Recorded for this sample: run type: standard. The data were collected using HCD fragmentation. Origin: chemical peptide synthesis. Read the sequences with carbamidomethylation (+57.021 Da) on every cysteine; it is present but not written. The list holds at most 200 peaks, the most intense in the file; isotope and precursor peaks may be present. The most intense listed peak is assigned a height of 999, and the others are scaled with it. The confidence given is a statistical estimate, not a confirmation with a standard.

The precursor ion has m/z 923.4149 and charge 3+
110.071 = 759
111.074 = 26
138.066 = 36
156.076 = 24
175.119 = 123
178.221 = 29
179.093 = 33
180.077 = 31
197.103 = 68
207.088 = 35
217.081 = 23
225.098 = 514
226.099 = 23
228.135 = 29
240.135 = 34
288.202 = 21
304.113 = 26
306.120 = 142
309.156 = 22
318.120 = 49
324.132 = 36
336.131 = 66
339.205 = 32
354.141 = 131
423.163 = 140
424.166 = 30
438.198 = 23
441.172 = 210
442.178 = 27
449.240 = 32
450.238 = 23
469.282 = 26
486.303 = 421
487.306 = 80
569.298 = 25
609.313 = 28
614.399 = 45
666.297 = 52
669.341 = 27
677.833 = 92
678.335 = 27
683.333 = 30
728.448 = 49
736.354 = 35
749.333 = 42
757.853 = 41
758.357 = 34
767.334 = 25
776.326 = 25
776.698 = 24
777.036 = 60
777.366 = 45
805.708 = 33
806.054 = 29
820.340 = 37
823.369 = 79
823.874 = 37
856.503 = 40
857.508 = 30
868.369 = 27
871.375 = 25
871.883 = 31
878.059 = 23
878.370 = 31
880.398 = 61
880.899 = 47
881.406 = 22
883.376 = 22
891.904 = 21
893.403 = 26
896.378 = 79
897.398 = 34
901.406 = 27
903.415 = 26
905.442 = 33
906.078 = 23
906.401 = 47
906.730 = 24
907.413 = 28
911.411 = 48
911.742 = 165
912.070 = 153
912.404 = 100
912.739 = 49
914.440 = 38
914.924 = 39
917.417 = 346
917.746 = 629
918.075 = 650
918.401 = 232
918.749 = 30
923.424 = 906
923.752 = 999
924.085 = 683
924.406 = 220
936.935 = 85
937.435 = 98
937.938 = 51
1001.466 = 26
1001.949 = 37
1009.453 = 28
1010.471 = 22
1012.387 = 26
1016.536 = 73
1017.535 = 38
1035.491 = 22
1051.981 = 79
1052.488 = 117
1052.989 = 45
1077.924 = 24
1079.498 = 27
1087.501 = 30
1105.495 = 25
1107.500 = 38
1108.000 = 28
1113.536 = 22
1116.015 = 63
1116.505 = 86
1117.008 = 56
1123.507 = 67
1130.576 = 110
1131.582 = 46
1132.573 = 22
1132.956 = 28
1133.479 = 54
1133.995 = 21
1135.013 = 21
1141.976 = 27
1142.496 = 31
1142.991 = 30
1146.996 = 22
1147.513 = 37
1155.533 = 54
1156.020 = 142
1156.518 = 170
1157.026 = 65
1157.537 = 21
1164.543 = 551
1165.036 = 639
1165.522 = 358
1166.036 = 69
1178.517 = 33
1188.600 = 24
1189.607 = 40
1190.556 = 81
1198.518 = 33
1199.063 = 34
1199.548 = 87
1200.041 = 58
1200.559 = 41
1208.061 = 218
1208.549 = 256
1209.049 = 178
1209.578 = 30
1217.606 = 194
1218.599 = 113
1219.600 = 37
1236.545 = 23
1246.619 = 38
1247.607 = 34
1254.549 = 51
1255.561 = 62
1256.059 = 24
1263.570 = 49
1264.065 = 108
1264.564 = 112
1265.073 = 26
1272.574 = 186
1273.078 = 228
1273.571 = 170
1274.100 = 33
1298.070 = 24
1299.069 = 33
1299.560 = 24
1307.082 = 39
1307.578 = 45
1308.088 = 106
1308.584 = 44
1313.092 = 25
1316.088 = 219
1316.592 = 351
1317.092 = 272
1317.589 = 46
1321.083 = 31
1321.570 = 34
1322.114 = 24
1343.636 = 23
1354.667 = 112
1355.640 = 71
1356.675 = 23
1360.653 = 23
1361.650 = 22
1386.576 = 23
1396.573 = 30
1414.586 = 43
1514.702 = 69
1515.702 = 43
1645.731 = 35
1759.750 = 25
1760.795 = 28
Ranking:
* HSESPGATELNMCHSNCQNKPTLR (very high)
Modified residues: only the fixed ones | Molecular formula: C110H178N38O40S3 | Theoretical neutral mass: 2767.2225 Da | Precursor mass error: +0.1 ppm | Bonds covered: 22 of 23
Peak assignments: Imm-H 110.071, Imm-H M+1 111.074, y(1) 175.119, a(2) 197.103, b(2)-H2O 207.088, internal SE 217.081, b(2) 225.098, b(2) M+1 226.099, internal LN 228.135, y(2) 288.202, internal SES 304.113, b(3)-H2O 336.131, b(3) 354.141, b(4)-H2O 423.163, b(4)-H2O M+1 424.166, b(4) 441.172, b(4) M+1 442.178, y(4)-NH3 469.282, y(4) 486.303, y(4) M+1 487.306, internal PGATEL 569.298, y(10) 2+ 609.313, y(5) 614.399, b(7) 666.297, y(11) 2+ 677.833, y(11) 2+ M+1 678.335, y(6) 728.448, b(8)-H2O 749.333, y(12) 2+ 757.853, y(12) 2+ M+1 758.357, b(8) 767.334, b(14) 2+ 776.326, y(21) 3+ 805.708, y(13) 2+ 823.369, y(13) 2+ M+1 823.874, y(7) 856.503, y(7) M+1 857.508, y(14)-H2O 2+ 871.375, y(14)-NH3 2+ 871.883, b(9)-H2O 878.370, y(14) 2+ 880.398, y(14) 2+ M+1 880.899, y(14) 2+ M+2 881.406, b(9) 896.378, precursor-H2O 3+ 917.417, precursor-H2O 3+ M+1 917.746, precursor-H2O 3+ M+2 918.075, y(15) 2+ 936.935, y(15) 2+ M+1 937.435, y(15) 2+ M+2 937.938, y(16) 2+ 1001.466, b(10) 1009.453, b(18)-NH3 2+ 1012.387, y(8) 1016.536, y(8) M+1 1017.535, y(17) 2+ 1051.981, y(17) 2+ M+1 1052.488, y(17) 2+ M+2 1052.989, b(19) 2+ 1077.924, y(18) 2+ 1087.501, b(11)-H2O 1105.495, y(19)-NH3 2+ 1107.500, y(19)-NH3 2+ M+1 1108.000, y(9)-NH3 1113.536, y(19) 2+ 1116.015, b(11) 1123.507, y(9) 1130.576, y(9) M+1 1131.582, b(20)-H2O 2+ 1132.956, b(20)-NH3 2+ 1133.479, b(20) 2+ 1141.976, y(20)-H2O 2+ 1155.533, y(20)-NH3 2+ 1156.020, y(20)-NH3 2+ M+1 1156.518, y(20)-NH3 2+ M+2 1157.026, y(20)-NH3 2+ M+3 1157.537, y(20) 2+ 1164.543, y(20) 2+ M+1 1165.036, y(21)-H2O 2+ 1199.063, y(21)-NH3 2+ 1199.548, y(21)-NH3 2+ M+1 1200.041, y(21) 2+ 1208.061, y(10) 1217.606, y(10) M+1 1218.599, y(10) M+2 1219.600, b(12)-H2O 1236.545, b(12) 1254.549, b(12) M+1 1255.561, y(22)-H2O 2+ 1263.570, y(22)-NH3 2+ 1264.065, y(22)-NH3 2+ M+1 1264.564, y(22)-NH3 2+ M+2 1265.073, y(22) 2+ 1272.574, y(22) 2+ M+1 1273.078, y(22) 2+ M+2 1273.571, y(23)-H2O 2+ 1307.082, y(23)-H2O 2+ M+1 1307.578, y(23)-H2O 2+ M+2 1308.088, y(23)-H2O 2+ M+3 1308.584, y(23) 2+ 1316.088, y(23) 2+ M+1 1316.592, y(23) 2+ M+2 1317.092, y(23) 2+ M+3 1317.589, y(11) 1354.667, a(13) 1386.576, b(13)-H2O 1396.573, b(13) 1414.586, y(12) 1514.702, y(12) M+1 1515.702, y(13) 1645.731